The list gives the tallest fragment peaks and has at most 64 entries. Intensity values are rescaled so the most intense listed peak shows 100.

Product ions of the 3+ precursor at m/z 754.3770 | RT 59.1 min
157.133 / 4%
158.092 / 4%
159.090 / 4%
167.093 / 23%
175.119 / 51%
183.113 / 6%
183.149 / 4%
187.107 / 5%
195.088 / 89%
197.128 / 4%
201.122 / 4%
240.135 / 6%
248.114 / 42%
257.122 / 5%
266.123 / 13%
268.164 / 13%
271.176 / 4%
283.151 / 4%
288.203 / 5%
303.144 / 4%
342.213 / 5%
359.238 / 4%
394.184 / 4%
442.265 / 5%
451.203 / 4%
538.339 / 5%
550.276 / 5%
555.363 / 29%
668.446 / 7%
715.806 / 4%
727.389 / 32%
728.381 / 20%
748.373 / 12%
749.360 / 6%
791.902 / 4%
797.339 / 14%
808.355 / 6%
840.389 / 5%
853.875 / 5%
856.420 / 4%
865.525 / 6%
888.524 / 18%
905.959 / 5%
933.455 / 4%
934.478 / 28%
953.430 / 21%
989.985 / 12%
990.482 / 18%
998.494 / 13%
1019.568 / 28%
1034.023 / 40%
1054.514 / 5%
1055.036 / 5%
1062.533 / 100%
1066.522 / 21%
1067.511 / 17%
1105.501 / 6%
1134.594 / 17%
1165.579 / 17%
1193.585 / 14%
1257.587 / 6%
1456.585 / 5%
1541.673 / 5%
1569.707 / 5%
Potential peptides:
1. HGAQGVEEYRDMGYLPVALR [99%]
Molecular formula: C99H153N29O30S
Monoisotopic mass: 2260.1059 Da
Precursor error: +1.5 ppm
Intensity explained: 78%
Backbone bonds with an ion: 17 of 19
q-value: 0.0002
Fragment annotation:
- 175.12: y1
- 288.20: y2
- 359.24: y3
- 555.36: y5
- 668.45: y6
- 888.52: y8
- 1019.57: y9
- 1134.59: y10
- 727.39: y12²⁺
- 791.90: y13²⁺
- 856.42: y14²⁺
- 905.96: y15²⁺
- 934.48: y16²⁺
- 998.49: y17²⁺
- 1034.02: y18²⁺
- 1062.53: y19²⁺
- 195.09: b2
- 266.12: b3
- 394.18: b4
- 451.20: b5
- 550.28: b6
- 808.36: b8
- 715.81: b13²⁺
- 797.34: b14²⁺
- 853.88: b15²⁺
- 158.09: y1-NH3
- 271.18: y2-NH3
- 342.21: y3-NH3
- 538.34: y5-NH3
- 989.99: y17-NH3²⁺
- 248.11: b3-H2O
- 953.43: b9-H2O
- 167.09: a2
- 748.37: parent-H2O³⁺
- 197.13: internal PV
- 257.12: internal GAQ
- 268.16: internal PVA
- 990.48: y17-NH3²⁺ 13C

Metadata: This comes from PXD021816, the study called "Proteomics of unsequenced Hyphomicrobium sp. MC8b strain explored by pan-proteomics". The sample material stems from Hyphomicrobium sp. MC8b. Sample details: strain: MC8b; material: cells; medium: mineral minimal medium; time: exponential phase; genome: PRJEB40967. The peptides come from proteins digested with trypsin. Recorded on Q Exactive HF.